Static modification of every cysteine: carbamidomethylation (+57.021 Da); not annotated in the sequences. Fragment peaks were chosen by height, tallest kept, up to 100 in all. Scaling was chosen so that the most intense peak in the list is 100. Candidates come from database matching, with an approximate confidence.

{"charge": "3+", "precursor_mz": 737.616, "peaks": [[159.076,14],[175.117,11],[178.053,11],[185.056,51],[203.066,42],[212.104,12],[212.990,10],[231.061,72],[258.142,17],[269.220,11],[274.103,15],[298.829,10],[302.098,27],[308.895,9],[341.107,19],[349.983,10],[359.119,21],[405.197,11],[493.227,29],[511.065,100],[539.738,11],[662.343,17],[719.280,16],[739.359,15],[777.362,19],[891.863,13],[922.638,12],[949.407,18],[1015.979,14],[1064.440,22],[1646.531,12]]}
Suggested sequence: DDAGAGTADDEEDGDDEKEEK
Probability correct: 0.90
Elemental formula: C84H127N23O47; Calculated mass: 2209.8255 Da; Bond coverage: 9 of 20; Species: Mus musculus; Measured neutral mass: 2209.826 Da
Peak labels: {"405.20": "y(3)", "662.34": "y(5)", "777.36": "y(6)", "949.41": "y(8)", "1064.44": "y(9)", "719.28": "y(12)^2+", "231.06": "b(2)", "302.10": "b(3)", "359.12": "b(4)", "258.14": "y(2)-H2O", "341.11": "b(4)-H2O", "203.07": "a(2)", "274.10": "a(3)", "159.08": "internal-GT"}

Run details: Sample organism: Mus musculus. Sample details: strain: C57BL/6J; material: testis; time: 8 weeks of age; extract: calmodulin immunoprecipitation eluate. Protease: trypsin. The mass spectrometer was Q Exactive HF. The peak lists were processed by MaxQuant, which moves fragments of known charge to their 1+ m/z.